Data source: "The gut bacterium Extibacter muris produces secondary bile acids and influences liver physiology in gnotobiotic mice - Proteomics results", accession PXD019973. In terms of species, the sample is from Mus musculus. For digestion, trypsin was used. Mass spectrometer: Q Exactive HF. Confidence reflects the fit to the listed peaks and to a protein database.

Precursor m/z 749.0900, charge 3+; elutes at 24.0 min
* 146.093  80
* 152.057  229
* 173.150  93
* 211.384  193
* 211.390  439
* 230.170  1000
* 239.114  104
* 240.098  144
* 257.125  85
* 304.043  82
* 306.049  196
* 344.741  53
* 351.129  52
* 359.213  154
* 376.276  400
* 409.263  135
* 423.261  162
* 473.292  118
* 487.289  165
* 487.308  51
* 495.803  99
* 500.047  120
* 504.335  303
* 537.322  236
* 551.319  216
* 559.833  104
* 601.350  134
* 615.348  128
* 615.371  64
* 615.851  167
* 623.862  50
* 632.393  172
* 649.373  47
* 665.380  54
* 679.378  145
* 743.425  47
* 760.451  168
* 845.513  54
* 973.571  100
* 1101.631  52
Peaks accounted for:
ion	m/z
cleaved tag	230.17
b1	359.21
y1	376.28
b3++	423.26
b4++	487.29
y2-NH3	487.31
y2	504.34
b5++	551.32
b6++	615.35
y3-NH3	615.37
b6++ 13C	615.85
y3	632.39
b7++	679.38
internal K[TMT6plex]EQQ	743.43
y4	760.45
b3	845.51
b4	973.57
b5	1101.63
Possible peptides:
1. [TMT6plex]-EK[TMT6plex]EQQQQQQQQK[TMT6plex] - 0.99
Elemental formula: C86[13C]12H164N25[15N]3O31
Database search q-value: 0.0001
Neutral mass: 2244.248 Da
Residues the ladder does not order: K2-E3